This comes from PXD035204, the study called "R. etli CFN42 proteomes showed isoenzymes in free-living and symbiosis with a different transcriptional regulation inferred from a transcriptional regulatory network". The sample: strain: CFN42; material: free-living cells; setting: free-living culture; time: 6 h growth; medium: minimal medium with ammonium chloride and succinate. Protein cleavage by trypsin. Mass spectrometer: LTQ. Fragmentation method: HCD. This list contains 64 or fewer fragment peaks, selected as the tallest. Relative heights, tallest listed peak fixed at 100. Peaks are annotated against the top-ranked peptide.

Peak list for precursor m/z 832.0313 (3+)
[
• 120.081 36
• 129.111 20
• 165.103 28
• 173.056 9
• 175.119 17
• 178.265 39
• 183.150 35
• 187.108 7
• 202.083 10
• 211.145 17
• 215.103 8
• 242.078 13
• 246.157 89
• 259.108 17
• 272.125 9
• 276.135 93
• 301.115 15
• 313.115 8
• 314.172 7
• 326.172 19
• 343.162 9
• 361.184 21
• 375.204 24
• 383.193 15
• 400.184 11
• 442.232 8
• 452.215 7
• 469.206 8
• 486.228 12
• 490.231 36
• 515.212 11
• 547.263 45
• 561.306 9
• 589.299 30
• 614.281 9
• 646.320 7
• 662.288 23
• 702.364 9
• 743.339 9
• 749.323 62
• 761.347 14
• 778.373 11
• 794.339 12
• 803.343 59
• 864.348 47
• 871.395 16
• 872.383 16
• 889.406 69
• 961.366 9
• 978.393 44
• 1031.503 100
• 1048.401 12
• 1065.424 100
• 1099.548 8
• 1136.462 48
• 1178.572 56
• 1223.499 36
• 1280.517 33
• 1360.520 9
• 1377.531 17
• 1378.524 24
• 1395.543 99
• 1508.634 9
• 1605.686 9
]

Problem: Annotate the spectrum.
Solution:
- y1 +R, 175.12
- y2 +A, 246.16
- y3 +D, 361.18
- y4 +W, 547.26
- y5 +D, 662.29
- y6 +S, 749.32
- y7 +D, 864.35
- y8 +N, 978.39
- y9 +S, 1065.42
- y10 +A, 1136.46
- y11 +S, 1223.50
- y12 +G, 1280.52
- y13 +N[+0.9840], 1395.54
- y14 +L, 1508.63
- y15 +P, 1605.69
- y15++, 803.34
- b2 +FQ, 276.14
- b3 +V, 375.20
- b4 +D, 490.23
- b5 +V, 589.30
- b6 +G, 646.32
- b7 +D, 761.35
- b8 +Q, 889.41
- b10 +PL, 1099.55
- y8-NH3, 961.37
- y9-NH3, 1048.40
- y13-H2O, 1377.53
- y13-NH3, 1378.52
- y15-H2O++, 794.34
- b2-NH3, 259.11
- b7-H2O, 743.34
- b8-H2O, 871.40
- b8-NH3, 872.38
- a5, 561.31
- int(GD), 173.06
- int(PL-CO), 183.15
- int(VD-CO), 187.11
- int(SN), 202.08
- int(PL), 211.15
- int(VD), 215.10
- int(DVG), 272.13
- int(GDQ), 301.12
- int(VDV), 314.17
- int(PLN[+0.9840]), 326.17
- int(QVD), 343.16
- int(PLN[+0.9840]G), 383.19
- int(VGDQ), 400.18
- int(QVDV), 442.23
- immonium F, 120.08

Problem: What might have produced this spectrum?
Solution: FQVDVGDQPLN[+0.9840]GSASNDSDWDAR, 0.99